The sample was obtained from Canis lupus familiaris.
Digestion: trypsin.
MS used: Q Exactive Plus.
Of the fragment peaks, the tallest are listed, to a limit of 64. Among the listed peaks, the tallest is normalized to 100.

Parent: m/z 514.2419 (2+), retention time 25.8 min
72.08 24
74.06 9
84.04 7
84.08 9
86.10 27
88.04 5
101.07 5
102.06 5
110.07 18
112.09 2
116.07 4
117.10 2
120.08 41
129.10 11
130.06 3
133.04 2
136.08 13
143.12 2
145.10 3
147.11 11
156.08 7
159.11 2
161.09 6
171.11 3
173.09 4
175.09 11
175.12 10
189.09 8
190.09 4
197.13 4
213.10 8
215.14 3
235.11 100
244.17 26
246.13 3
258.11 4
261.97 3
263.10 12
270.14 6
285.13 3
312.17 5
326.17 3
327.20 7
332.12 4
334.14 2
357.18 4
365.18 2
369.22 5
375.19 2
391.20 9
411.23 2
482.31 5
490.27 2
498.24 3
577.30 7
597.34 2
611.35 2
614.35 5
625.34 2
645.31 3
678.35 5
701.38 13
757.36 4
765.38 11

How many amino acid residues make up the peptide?
9 amino acid residues.

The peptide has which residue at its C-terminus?
Lysine, symbol K.

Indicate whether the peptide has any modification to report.
Yes. On the peptide: oxidation on M7.

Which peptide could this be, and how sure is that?
1. DFSTSVM[Oxidation]PK, 0.99

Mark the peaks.
- a2, 235.11
- imm F, 120.08
- y2, 244.17
- imm V, 72.08
- y7-CH4SO, 701.38
- b2, 263.10
- y7, 765.38
- y1-H2O, 129.10
- y1, 147.11
- imm K-NH3, 84.08
- imm T, 74.06
- y3, 391.20
- ST internal, 189.09
- y5, 577.30
- y3-CH4SO, 327.20
- ST-CO internal, 161.09
- a1, 88.04
- y6, 678.35
- y6-CH4SO, 614.35
- b3-H2O, 332.12
- y4, 490.27
- STSV internal, 375.19
- SVM[Oxidation] internal, 334.14
Apparently also in the isolation window: TAVC[Carbamidomethyl]DIPPR (2+, m/z 514.76): b2 173.09, y1 175.12, y3 369.22, y4 482.31, y5 597.34, y6 757.36